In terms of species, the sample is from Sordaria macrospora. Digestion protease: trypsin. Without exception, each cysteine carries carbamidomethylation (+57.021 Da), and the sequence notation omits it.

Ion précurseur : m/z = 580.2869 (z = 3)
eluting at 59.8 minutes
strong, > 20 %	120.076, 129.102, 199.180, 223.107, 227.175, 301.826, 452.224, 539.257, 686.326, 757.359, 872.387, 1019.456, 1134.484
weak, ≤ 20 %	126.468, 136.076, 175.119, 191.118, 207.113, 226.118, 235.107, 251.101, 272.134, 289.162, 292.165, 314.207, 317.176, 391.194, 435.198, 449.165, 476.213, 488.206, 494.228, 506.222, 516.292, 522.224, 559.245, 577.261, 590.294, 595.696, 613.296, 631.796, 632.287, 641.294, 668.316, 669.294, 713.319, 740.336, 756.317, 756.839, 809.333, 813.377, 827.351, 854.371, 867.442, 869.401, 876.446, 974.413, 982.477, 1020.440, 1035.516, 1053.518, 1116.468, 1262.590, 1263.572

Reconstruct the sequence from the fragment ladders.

The precursor ion at m/z 580.2869 carries charge 3+, so its neutral mass is 1737.839 Da.

Start at 19.018 (water plus a proton) and follow the y series from the C-terminus:
y1 175.119: +156.101 = R
y2 289.162: +114.043 = N
y3 452.224: +163.062 = Y
y4 539.257: +87.033 = S
y5 686.326: +147.069 = F
y6 757.359: +71.033 = A
y7 872.387: +115.028 = D
y8 1019.456: +147.069 = F
y9 1134.484: +115.028 = D
y10 1262.590: +128.106 = K
What is left from the last y ion to MH+: 476.26 = a gap, left open

Take a proton (1.007) as the start and read the b series from the N-terminus:
b2 227.175: +226.168 = maybe L/I + L/I
b3 314.207: +87.032 = S
b 982.477: +668.270 = a gap, left open
b 1053.518: +71.041 = A

Joining the ladders at b 314.207 and y 1262.590: 163.06 = Y

Combined: <226.168>SYKDFDAFSYNR. These steps give only the mass of each gap.

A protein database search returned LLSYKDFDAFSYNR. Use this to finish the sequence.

The gap of 226.168 is LL, calculated 226.168.
Total: 1737.836 Da calculated, 1737.839 Da from the precursor.

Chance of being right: 99%
Assignments:
- 539.26: y_4
- 199.18: a_2
- 1134.48: y_9
- 686.33: y_5
- 757.36: y_6
- 1019.46: y_8
- 223.11: internal SY-28
- 452.22: y_3
- 227.18: b_2
- 872.39: y_7
- 1262.59: y_10
- 1053.52: b_9
- 631.80: y_10^2
- 136.08: Imm-Y
- 175.12: y_1
- 289.16: y_2
- 982.48: b_8
- 272.13: y_2-17
- 235.11: internal FS
- 251.10: internal SY
- 506.22: internal KDFD
- 756.84: y_12^2
- 292.17: internal YK
- 435.20: y_3-17
- 669.29: y_5-17
- 1116.47: y_9-18
- 449.17: internal DFDA
- 314.21: b_3
- 740.34: y_6-17
- 391.19: internal KDF
- 713.32: y_11^2
- 813.38: y_13^2
- 668.32: y_5-18
- 207.11: internal FS-28
- 854.37: y_7-18
- 522.22: y_4-17
- 1035.52: b_9-18